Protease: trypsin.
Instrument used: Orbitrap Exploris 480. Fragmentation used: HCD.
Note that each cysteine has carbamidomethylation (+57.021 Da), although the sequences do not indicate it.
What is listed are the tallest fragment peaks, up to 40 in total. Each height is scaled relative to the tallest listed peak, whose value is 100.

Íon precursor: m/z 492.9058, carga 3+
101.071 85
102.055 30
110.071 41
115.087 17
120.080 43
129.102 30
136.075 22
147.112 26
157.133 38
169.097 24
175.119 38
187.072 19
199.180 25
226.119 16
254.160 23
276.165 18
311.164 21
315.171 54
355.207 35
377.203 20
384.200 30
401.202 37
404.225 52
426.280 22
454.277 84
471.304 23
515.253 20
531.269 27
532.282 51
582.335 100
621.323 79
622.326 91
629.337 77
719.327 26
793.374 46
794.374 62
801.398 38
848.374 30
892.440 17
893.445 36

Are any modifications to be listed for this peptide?
Modifications to report: none.

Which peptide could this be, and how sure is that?
1. VFHFMGEPQQTR (0.99)

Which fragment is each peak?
{"Imm-Q": 101.07, "y5": 629.34, "y5++": 315.17, "y3": 404.23, "y4": 532.28, "Imm-F": 120.08, "Imm-H": 110.07, "y1": 175.12, "Imm-E": 102.06, "b7": 848.37, "b3": 384.20, "b4": 531.27, "b6": 719.33, "y4-NH3": 515.25, "y2": 276.17}
Apparently also in the isolation window: RPTVQVGDPFTEK, 3+, precursor 491.93. Ions: y1 147.11, b2 254.16, b3 355.21, y3 377.20, b4 454.28, b5 582.34, y5 621.32, y7 793.37, y8 892.44